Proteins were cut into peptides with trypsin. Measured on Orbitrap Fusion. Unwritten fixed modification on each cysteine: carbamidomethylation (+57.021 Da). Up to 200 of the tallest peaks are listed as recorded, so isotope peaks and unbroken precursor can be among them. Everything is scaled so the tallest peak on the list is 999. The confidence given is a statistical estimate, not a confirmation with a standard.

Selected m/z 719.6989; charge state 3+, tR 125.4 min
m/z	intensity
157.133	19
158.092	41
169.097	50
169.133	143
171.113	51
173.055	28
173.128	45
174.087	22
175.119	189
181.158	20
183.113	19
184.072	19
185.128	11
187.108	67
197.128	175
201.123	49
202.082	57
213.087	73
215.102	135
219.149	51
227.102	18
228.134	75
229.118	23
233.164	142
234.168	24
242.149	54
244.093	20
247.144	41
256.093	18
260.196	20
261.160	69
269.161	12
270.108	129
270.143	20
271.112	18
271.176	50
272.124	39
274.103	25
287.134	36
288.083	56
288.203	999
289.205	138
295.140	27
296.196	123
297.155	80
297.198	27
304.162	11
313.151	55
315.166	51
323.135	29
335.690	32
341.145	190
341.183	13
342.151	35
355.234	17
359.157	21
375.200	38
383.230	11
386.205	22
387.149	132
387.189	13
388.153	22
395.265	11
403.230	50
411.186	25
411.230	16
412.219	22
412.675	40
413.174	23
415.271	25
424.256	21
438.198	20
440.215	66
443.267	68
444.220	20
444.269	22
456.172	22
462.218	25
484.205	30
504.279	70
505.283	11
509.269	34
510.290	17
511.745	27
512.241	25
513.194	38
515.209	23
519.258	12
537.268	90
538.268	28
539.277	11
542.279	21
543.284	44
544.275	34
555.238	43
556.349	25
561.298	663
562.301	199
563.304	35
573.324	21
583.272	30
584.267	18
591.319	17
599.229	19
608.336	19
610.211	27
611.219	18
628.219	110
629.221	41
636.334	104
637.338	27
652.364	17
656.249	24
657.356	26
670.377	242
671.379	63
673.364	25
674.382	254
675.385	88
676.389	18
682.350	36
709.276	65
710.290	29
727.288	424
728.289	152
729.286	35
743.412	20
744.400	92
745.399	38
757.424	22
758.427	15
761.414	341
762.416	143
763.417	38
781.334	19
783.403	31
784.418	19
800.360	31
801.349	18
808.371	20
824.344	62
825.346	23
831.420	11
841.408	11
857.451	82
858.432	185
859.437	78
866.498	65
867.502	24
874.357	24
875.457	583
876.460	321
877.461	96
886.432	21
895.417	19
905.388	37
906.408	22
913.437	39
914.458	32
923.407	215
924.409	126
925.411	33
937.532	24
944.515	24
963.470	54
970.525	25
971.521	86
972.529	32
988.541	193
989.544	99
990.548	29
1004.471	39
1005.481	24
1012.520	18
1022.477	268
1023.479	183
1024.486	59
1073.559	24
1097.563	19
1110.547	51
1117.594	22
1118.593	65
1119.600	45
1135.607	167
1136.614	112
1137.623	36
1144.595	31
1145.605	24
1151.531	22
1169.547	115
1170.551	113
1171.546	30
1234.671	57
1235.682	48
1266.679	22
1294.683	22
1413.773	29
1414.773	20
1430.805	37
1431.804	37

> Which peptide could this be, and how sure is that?
VDGDPDGAPVVFINSLGTDLR
Confidence in the match: near certain, 99%

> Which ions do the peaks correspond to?
* 158.092 = y1-NH3
* 169.097 = int AP
* 169.133 = int PV-CO
* 171.113 = int LG
* 173.055 = int DG
* 173.128 = int SL-CO
* 174.087 = int NS-CO
* 175.119 = y1
* 183.113 = int SL-H2O
* 184.072 = int NS-H2O
* 187.108 = a2
* 197.128 = int PV
* 201.123 = int SL
* 202.082 = int NS
* 213.087 = int DP
* 215.102 = b2
* 219.149 = int VF-CO
* 228.134 = int IN
* 229.118 = int DL
* 233.164 = int FI-CO
* 234.168 = int FI-CO+i
* 244.093 = int DGA
* 247.144 = int VF
* 256.093 = int GTD-H2O
* 261.160 = int FI
* 270.108 = int GDP
* 271.112 = int GDP+i
* 271.176 = y2-NH3
* 272.124 = b3
* 274.103 = int GTD
* 288.083 = int DGD
* 288.203 = y2
* 289.205 = y2+i
* 296.196 = int PVV
* 297.155 = int INS-H2O
* 297.198 = int PVV+i
* 315.166 = int INS
* 341.145 = int PDGA
* 342.151 = int PDGA+i
* 359.157 = a4
* 375.200 = int FIN
* 386.205 = y3-NH3
* 387.149 = b4
* 387.189 = int LGTD
* 388.153 = b4+i
* 403.230 = y3
* 438.198 = int PDGAP
* 443.267 = int PVVF
* 444.269 = int PVVF+i
* 484.205 = b5
* 504.279 = y4
* 505.283 = y4+i
* 537.268 = int PDGAPV
* 538.268 = int PDGAPV+i
* 539.277 = int PDGAPV+2i
* 543.284 = y5-H2O
* 544.275 = y5-NH3
* 556.349 = int PVVFI
* 561.298 = y5
* 562.301 = y5+i
* 563.304 = y5+2i
* 599.229 = b6
* 656.249 = b7
* 657.356 = y6-NH3
* 674.382 = y6
* 675.385 = y6+i
* 676.389 = y6+2i
* 709.276 = b8-H2O
* 727.288 = b8
* 728.289 = b8+i
* 729.286 = b8+2i
* 743.412 = y7-H2O
* 761.414 = y7
* 762.416 = y7+i
* 763.417 = y7+2i
* 824.344 = b9
* 825.346 = b9+i
* 857.451 = y8-H2O
* 858.432 = y8-NH3
* 859.437 = y8-NH3+i
* 875.457 = y8
* 876.460 = y8+i
* 877.461 = y8+2i
* 895.417 = a10
* 923.407 = b10
* 924.409 = b10+i
* 925.411 = b10+2i
* 970.525 = y9-H2O
* 971.521 = y9-NH3
* 972.529 = y9-NH3+i
* 988.541 = y9
* 989.544 = y9+i
* 990.548 = y9+2i
* 1004.471 = b11-H2O
* 1005.481 = b11-H2O+i
* 1022.477 = b11
* 1023.479 = b11+i
* 1024.486 = b11+2i
* 1117.594 = y10-H2O
* 1118.593 = y10-NH3
* 1119.600 = y10-NH3+i
* 1135.607 = y10
* 1136.614 = y10+i
* 1137.623 = y10+2i
* 1151.531 = b12-H2O
* 1169.547 = b12
* 1170.551 = b12+i
* 1171.546 = b12+2i
* 1234.671 = y11
* 1235.682 = y11+i
* 1413.773 = y13-NH3
* 1414.773 = y13-NH3+i
* 1430.805 = y13
* 1431.804 = y13+i